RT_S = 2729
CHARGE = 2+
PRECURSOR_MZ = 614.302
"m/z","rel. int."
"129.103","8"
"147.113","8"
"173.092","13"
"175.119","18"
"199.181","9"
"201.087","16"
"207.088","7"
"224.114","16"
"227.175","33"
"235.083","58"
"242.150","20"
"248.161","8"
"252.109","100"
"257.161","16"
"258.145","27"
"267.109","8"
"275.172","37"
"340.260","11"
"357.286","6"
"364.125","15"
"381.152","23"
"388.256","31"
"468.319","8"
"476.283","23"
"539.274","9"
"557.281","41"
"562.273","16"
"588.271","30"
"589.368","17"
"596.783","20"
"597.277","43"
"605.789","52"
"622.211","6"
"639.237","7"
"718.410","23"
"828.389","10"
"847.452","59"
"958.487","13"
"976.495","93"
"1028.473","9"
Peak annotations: 175.119: y_1; 224.114: a_2; 235.083: b_2-NH3; 252.109: b_2; 267.109: HE internal; 364.125: b_3-NH3; 381.152: b_3; 476.283: y_4; 557.281: y_9²⁺; 589.368: y_5; 605.789: precursor-NH3²⁺; 622.211: b_5-NH3; 639.237: b_5; 718.410: y_6; 847.452: y_7; 958.487: y_8-H2O; 976.495: y_8
Call: NHEEEISTLR (prob. 99%)
Formula: C50H82N16O20
Calculated monoisotopic mass: 1226.5891 Da
Explained intensity: 59%
Cleavages seen: 7 of 9
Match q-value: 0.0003
From protein: Keratin, type I cytoskeletal 19 (KRT19, P08727)
Neutral mass: 1226.589 Da
Residues the ladder does not order: S7-L9

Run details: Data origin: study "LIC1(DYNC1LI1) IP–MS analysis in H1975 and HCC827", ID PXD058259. Species of origin: Homo sapiens. Experimental condition: strain: NCI-H1975; material: cell lysate immunoprecipitate; extract: anti-V5 immunoprecipitation, in-gel digest. The protein sample was treated with trypsin for digestion. Fragmented using HCD.